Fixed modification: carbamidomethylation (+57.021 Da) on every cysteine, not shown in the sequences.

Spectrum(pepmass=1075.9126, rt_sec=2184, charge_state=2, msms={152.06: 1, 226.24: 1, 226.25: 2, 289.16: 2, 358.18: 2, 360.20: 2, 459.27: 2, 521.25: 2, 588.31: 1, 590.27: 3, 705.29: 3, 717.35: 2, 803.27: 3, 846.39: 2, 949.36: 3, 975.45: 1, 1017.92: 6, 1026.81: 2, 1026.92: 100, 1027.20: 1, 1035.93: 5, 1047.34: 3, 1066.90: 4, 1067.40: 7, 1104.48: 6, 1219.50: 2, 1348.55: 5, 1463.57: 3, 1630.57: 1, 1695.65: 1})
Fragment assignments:
y(3) +GGR: 289.16
y(4) +A: 360.20
y(5) +V: 459.27
y(6) +E: 588.31
y(7) +E: 717.35
y(8) +E: 846.39
y(10) +EE: 1104.48
y(11) +D: 1219.50
y(12) +E: 1348.55
y(13) +D: 1463.57
y(14) +S[+79.9663]: 1630.57
b(3) +SNR: 358.18
b(4) +Y: 521.25
b(6) +S[+79.9663]D: 803.27
b(8) +ED: 1047.34
y(15)-H3PO4: 1695.65
b(5)-H3PO4: 590.27
b(6)-H3PO4: 705.29
b(8)-H3PO4: 949.36
parent-H3PO4(2+): 1026.92
parent-H2O(2+): 1066.90
parent-NH3(2+): 1067.40
Proposed peptides:
#1 SNRYS[+79.9663]DEDEEEEEVAGGR [confident]
Chemical formula: C81H124N25O42P
Monoisotopic mass: 2149.8073 Da
Share of listed intensity explained: 89%
Backbone bonds with an ion: 12 of 17
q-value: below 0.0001

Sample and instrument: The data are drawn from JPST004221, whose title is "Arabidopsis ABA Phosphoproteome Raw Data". Species: Arabidopsis thaliana. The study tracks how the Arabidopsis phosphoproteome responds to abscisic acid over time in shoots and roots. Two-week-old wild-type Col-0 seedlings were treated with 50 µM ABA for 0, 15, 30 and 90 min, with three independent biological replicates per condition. Conditions of this sample: strain: Col-0; genotype: wild type; material: shoot; treatment: abscisic acid (ABA); dose: 50 µM; time: 90 min; extract: phosphopeptide enrichment (HAMMOC). The digestion used trypsin. Instrument: Q Exactive (fragmentation by HCD).